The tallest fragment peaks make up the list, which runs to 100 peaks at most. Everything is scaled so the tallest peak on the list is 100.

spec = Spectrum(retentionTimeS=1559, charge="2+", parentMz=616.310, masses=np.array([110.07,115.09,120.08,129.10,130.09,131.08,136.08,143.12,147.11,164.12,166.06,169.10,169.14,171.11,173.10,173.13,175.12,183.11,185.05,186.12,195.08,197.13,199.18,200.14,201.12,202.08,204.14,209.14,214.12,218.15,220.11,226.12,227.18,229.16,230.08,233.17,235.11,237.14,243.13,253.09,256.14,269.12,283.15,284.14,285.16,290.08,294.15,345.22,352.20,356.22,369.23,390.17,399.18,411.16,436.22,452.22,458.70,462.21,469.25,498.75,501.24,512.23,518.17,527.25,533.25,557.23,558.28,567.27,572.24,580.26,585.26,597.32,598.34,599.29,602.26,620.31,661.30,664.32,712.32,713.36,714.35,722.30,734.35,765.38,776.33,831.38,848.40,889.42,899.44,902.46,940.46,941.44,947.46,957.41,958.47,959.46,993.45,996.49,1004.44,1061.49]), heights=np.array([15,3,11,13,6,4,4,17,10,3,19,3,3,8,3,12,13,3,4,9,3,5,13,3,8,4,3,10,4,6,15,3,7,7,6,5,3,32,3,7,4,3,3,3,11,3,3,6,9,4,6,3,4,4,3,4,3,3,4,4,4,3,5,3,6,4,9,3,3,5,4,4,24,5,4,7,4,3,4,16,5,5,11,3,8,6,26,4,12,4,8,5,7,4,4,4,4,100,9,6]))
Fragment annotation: y1 +K at 147.11; y2 +A at 218.15; y5 +C(cam)EI at 620.31; y6 +N at 734.35; y7 +N at 848.40; y8 +V at 947.46; y9 +N at 1061.49; b2 +GL at 171.11; b3 +N at 285.16; y1-H2O at 129.10; y1-NH3 at 130.09; y2-H2O at 200.14; y2-NH3 at 201.12; a2 at 143.12
ID: GLNVNNC(cam)EIAK
Estimated probability: 99%
Elemental formula: C50H86N16O18S | Theoretical neutral mass: 1230.6027 Da | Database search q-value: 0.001 | Precursor neutral mass: 1230.605 Da

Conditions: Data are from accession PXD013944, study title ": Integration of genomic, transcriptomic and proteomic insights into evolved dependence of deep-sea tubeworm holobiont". Conditions of this sample: organism: Paraescarpia echinospica with endosymbiont; material: trophosome; setting: deep-sea cold seep. Proteins were subjected to digestion with trypsin. The instrument in this experiment was LTQ Orbitrap.